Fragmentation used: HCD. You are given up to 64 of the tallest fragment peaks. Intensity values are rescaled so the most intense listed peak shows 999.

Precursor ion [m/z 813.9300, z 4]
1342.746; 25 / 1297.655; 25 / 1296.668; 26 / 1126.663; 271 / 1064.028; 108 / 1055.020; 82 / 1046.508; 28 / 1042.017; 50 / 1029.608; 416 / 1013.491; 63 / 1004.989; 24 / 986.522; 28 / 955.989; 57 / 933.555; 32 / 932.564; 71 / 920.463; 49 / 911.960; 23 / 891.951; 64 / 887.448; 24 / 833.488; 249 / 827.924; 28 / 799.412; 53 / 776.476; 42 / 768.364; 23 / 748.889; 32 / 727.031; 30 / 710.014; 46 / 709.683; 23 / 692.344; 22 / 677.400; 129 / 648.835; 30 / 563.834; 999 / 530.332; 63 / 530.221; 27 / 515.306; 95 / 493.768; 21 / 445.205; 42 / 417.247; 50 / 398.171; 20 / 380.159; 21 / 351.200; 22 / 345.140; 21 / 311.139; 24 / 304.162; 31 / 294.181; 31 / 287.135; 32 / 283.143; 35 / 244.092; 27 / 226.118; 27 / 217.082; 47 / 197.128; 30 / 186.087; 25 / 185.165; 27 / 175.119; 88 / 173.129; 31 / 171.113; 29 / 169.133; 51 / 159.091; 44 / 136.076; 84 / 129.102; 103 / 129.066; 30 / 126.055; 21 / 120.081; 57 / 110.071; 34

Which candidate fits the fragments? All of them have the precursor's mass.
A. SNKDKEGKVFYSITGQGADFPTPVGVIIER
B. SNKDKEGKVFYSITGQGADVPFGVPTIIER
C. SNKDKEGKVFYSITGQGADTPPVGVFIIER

SNKDKEGKVFYSITGQGADTPPVGVFIIER (C). How many b and y ions match? 19 for A, 19 for B and 29 for C.

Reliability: high
Labelled peaks: 563.834 y10²⁺, 1029.608 y9, 1126.663 y10, 833.488 y7, 677.400 y5, 1064.028 b20²⁺, 515.306 y9²⁺, 175.119 y1, 136.076 imm Y, 1055.020 b20-H2O²⁺, 932.564 y8, 891.951 b16²⁺, 530.332 y4, 1013.491 b19²⁺, 120.081 imm F, 955.989 b18²⁺, 799.412 b14²⁺, 169.133 internal-PV-CO, 417.247 y3, 920.463 b17²⁺, 217.082 internal-DT, 710.014 b20³⁺ isotope, 445.205 b4, 776.476 y6, 283.143 internal-FY-CO, 287.135 y2-NH3, 748.889 b13²⁺, 294.181 internal-PPV, 304.162 y2, 197.128 internal-PV, 648.835 b11²⁺, 129.066 internal-GA, 986.522 b9, 827.924 b15²⁺, 244.092 internal-GAD, 1296.668 b11, 1342.746 y12, 186.087 internal-GQ, 1004.989 b19-NH3²⁺, 887.448 b8, 311.139 internal-FY, 709.683 b20³⁺, 911.960 b17-NH3²⁺, 692.344 b12²⁺, 351.200 internal-PPVG, 493.768 b9²⁺, 380.159 internal-FYS-H2O, 345.140 internal-GADT, 398.171 internal-FYS